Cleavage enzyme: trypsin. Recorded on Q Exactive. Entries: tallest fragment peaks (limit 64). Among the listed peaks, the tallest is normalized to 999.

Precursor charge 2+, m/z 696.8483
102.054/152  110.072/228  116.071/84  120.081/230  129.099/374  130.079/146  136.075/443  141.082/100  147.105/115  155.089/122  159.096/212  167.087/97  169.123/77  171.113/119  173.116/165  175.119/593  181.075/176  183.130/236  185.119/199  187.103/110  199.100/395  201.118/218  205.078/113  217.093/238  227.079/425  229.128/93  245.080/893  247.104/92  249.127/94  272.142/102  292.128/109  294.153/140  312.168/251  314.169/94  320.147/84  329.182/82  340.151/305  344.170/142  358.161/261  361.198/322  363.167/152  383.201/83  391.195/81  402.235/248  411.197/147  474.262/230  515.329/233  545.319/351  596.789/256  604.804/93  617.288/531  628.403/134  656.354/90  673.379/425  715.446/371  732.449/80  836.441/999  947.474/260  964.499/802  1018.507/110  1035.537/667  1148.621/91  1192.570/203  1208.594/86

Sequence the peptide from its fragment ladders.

The precursor ion (m/z 696.8483, charge 2+) has a neutral mass of 1391.682 Da.

Series: y; read from: C-terminus; start: water plus a proton (19.018):
y1 175.119: +156.101 = R
y2 361.198: +186.079 = W
y4 545.319: +184.121 = a gap (could be A + L/I, in either order)
y5 673.379: +128.060 = Q
y6 836.441: +163.062 = Y
y7 964.499: +128.058 = Q
y8 1035.537: +71.038 = A
y9 1148.621: +113.084 = L/I
Step from the last y ion to MH+: 244.07 = a gap (could be D + E, or M(+15.99) + P, in either order)

b series from the N-terminal end, starting value H+ (1.007):
b2 245.080: +244.073 = a gap (could be D + E, or M(+15.99) + P, in either order)
b3 358.161: +113.081 = L/I

So far the sequence reads <gap 244.073>LAQYQ<gap 184.121>WR, with masses in place of the unread parts. Each L may be isoleucine.

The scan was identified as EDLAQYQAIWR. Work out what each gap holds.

244.073: ED, 244.070 by calculation
184.121: AI, 184.121 by calculation
The peptide's calculated mass is 1391.683 Da.

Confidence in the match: confident, 99%
Marked peaks: 102.054 is a1; 136.075 is Y immonium; 175.119 is y1; 245.080 is b2; 292.128 is int QY; 340.151 is b3-H2O; 344.170 is y2-NH3; 358.161 is b3; 361.198 is y2; 363.167 is int AQY; 545.319 is y4; 656.354 is y5-NH3; 673.379 is y5; 836.441 is y6; 947.474 is y7-NH3; 964.499 is y7; 1018.507 is y8-NH3; 1035.537 is y8; 1148.621 is y9